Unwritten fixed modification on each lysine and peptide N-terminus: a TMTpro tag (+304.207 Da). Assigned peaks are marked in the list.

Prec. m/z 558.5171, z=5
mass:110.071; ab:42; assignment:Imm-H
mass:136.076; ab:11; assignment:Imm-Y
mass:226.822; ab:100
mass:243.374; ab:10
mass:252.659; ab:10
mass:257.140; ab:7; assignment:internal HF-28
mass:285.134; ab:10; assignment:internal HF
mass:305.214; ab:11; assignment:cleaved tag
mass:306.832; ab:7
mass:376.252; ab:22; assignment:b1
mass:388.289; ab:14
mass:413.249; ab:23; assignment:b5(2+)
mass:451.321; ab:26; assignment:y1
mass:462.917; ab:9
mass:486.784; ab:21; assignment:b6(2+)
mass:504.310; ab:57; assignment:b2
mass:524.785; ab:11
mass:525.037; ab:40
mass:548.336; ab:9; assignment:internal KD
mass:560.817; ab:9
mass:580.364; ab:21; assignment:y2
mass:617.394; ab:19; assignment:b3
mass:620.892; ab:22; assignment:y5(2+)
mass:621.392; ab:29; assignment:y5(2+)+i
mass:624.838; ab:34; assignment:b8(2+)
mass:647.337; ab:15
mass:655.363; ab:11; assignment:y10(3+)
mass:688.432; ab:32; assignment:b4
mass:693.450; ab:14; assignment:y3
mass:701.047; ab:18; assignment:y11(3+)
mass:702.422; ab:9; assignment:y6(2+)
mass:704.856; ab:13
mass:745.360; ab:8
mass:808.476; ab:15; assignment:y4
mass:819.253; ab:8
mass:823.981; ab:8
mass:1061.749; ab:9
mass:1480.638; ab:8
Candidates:
1) AQIAHFFEHYKDLEK (very high)
Formula: C112[13C]21H201N25[15N]6O33 | Monoisotopic mass: 2787.5530 Da | Error: -1.4 ppm | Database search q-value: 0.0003 | Measured neutral mass: 2787.549 Da

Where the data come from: Proteolytic enzyme: trypsin. Instrument = Orbitrap Fusion Lumos.